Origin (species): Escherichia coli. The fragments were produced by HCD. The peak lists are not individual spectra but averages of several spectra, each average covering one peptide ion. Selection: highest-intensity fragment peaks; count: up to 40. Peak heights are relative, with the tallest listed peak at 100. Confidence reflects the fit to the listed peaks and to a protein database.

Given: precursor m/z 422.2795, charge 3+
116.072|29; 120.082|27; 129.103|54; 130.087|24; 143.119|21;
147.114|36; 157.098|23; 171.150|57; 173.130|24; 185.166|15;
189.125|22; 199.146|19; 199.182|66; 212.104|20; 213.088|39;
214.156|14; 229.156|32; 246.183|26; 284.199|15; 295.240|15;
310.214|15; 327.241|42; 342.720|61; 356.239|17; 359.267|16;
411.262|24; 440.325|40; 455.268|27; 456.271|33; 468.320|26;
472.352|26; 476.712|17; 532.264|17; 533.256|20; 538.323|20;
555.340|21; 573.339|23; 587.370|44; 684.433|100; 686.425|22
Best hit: LIAGILPDLLVK (99%)
Modifications: none
Molecular formula: C61H109N13O15
Calculated monoisotopic mass: 1263.8166 Da
Cleavages seen: 6 of 11
Source protein: Bifunctional protein HldE (hldE, P76658)
Protein positions: 420-431
Taxon: Escherichia coli
Fragment ions:
mz,ion
129.103,y1-H2O+
130.087,y1-NH3+
147.114,y1+
199.182,a2+
229.156,y2-NH3+
246.183,y2+
284.199,internal-GIL
342.720,y6++
359.267,y3+
440.325,a5+
468.320,b5+
472.352,y4+
538.323,internal-PDLLV
684.433,y6+